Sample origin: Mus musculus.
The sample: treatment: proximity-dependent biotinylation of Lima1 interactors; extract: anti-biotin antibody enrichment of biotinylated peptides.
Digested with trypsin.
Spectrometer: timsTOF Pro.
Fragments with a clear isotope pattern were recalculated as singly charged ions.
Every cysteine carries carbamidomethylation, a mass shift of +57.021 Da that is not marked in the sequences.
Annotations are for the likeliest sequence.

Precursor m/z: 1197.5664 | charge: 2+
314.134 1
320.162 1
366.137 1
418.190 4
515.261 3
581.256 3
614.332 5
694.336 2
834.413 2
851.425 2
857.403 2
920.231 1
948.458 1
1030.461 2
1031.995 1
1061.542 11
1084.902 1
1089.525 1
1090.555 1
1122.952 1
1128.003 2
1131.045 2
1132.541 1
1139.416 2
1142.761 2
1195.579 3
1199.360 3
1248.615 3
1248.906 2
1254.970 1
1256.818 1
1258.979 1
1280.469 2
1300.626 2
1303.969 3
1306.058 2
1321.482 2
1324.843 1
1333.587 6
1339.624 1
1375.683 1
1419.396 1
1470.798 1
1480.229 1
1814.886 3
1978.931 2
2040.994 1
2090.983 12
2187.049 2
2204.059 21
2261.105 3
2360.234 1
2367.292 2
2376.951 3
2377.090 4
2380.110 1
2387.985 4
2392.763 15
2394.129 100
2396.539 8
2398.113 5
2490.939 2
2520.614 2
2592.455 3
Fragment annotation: {"y4": 418.190, "y5": 581.256, "y6": 694.336, "y7": 857.403, "y11": 1333.587, "b4": 515.261, "b5": 614.332, "b7": 834.413, "b8": 948.458, "b9": 1061.542, "b17": 2090.983, "b18": 2204.059, "b19": 2261.105, "b19^2+": 1131.045, "b18-NH3": 2187.049, "p": 2394.129, "internal VGY": 320.162}
Putative peptide: THYIVGYNLPSYEYLYNLGD [high]
Theoretical neutral mass: 2393.1216 Da | Precursor error: -1.4 ppm | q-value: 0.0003 | Protein: Dolichyl-diphosphooligosaccharide--protein glycosyltransferase subunit 1 (Rpn1, Q91YQ5) | Position in protein: 329-348 | Precursor neutral mass: 2393.118 Da | Termini: one end was not made by the enzyme